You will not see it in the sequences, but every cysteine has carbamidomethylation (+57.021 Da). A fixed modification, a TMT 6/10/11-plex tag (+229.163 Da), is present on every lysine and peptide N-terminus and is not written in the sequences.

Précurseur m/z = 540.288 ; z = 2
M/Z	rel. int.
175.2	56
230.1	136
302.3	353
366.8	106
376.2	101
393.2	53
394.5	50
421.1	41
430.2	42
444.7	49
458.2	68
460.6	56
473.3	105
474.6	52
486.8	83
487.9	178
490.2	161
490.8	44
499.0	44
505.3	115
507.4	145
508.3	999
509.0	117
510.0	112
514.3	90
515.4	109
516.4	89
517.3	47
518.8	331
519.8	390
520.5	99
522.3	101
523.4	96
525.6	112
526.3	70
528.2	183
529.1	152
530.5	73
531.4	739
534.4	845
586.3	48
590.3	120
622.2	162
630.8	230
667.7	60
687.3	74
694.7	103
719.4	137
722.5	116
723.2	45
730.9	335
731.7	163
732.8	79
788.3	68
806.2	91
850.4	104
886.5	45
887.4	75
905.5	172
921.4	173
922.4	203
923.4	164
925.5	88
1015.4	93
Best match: METQSVR
Confidence: 0.55
Peak identities: {"precursor-H2O++": 531.4, "b6": 905.5, "b2": 490.2, "y6 or b4": 719.4, "y5": 590.3, "b6-H2O": 887.4, "b5-H2O": 788.3, "y1": 175.2}

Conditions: Organism of origin: Rattus norvegicus. Experimental condition: strain: Han Wistar (RjHan:WI); time: 12 weeks on diet; diet: CDAA and CSAA animals mixed in one TMT plex. Digest: trypsin. These are CID spectra acquired on Orbitrap Fusion Lumos. Fragment tolerance: 0.5 m/z.